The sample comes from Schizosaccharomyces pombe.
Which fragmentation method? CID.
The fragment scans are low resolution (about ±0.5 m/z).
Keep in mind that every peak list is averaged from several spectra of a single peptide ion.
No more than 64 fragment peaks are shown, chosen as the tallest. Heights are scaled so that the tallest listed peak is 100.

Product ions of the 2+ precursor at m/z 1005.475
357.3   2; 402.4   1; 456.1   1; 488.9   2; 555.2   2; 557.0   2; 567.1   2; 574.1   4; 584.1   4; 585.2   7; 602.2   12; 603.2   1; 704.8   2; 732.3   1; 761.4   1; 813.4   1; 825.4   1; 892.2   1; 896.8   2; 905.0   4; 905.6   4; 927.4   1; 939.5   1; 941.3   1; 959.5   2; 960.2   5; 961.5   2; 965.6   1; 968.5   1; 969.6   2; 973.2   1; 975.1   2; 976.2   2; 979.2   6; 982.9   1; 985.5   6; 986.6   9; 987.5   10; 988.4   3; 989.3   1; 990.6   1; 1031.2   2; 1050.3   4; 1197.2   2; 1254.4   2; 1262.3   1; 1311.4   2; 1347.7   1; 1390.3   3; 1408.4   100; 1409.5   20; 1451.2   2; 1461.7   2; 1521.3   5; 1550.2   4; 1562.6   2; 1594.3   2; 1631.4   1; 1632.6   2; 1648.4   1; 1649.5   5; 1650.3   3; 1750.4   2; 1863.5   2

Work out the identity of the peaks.
ion	m/z
y8	892.2
y9 +S	979.2
y10 +A	1050.3
y14	1408.4
y16 +QI	1649.5
b4	488.9
b5 +I	602.2
b9	960.2
b10 +A	1031.2
y14-H2O	1390.3
b5-H2O	584.1
b5-NH3	585.2
a5	574.1
b5+i	603.2
y14+i	1409.5
y16+i	1650.3

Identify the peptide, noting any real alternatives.
SLC(cam)QIPGGFASC(cam)SNDGVIK
Reliability: confident, 99%
Next best: none found

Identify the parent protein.
Ubiquitin homeostasis protein lub1 (lub1, O94289), residues 186 to 204.

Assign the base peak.
The ion at m/z 1408.4 is y14, corresponding to the last 14 residues (PGGFASCSNDGVIK), charge 1+.

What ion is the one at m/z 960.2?
That peak, m/z 960.2, is b9: the first 9 residues (SLCQIPGGF), charge 1+.

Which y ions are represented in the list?
y8, y9, y10, y14 and y16.